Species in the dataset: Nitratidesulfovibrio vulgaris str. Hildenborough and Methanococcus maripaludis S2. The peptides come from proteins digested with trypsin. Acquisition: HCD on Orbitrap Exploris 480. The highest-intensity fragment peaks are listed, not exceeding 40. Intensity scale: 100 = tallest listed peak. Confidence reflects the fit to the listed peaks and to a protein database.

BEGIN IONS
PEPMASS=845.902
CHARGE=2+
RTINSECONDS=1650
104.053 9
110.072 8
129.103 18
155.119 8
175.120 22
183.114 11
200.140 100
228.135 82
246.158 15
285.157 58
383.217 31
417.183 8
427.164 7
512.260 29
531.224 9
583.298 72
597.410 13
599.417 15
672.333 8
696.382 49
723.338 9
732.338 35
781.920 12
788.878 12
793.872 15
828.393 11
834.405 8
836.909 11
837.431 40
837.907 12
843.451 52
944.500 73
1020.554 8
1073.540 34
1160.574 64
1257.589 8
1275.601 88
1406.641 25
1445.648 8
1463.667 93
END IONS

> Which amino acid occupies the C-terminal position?
It is arginine (R).

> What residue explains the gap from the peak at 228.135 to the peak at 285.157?
Delta = 57.022; match: glycine (G) (residue mass 57.021).

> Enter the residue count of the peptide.
Length: 15 residues.

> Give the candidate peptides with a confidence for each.
NLGMDSETFIAEHAR (confidence 99%)

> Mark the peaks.
104.05 -> imm M, 110.07 -> imm H, 175.12 -> y1, 200.14 -> a2, 228.14 -> b2, 246.16 -> y2, 285.16 -> b3, 383.22 -> y3, 417.18 -> internal LGMD, 512.26 -> y4, 531.22 -> b5, 583.30 -> y5, 696.38 -> y6, 732.34 -> y13²⁺, 788.88 -> y14²⁺, 843.45 -> y7, 944.50 -> y8, 1073.54 -> y9, 1160.57 -> y10, 1257.59 -> y11-H2O, 1275.60 -> y11, 1406.64 -> y12, 1445.65 -> b13, 1463.67 -> y13

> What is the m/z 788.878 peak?
The peak at m/z 788.878 is y14²⁺: the last 14 residues (LGMDSETFIAEHAR), charge 2+.

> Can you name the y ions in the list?
y1, y2, y3, y4, y5, y6, y7, y8, y9, y10, y11, y12, y13 and y14.

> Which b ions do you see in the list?
b2, b3, b5 and b13.

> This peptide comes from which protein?
YkgJ family cysteine cluster protein (DVU_0143, Q72FS0, Nitratidesulfovibrio vulgaris), residues 59 to 73.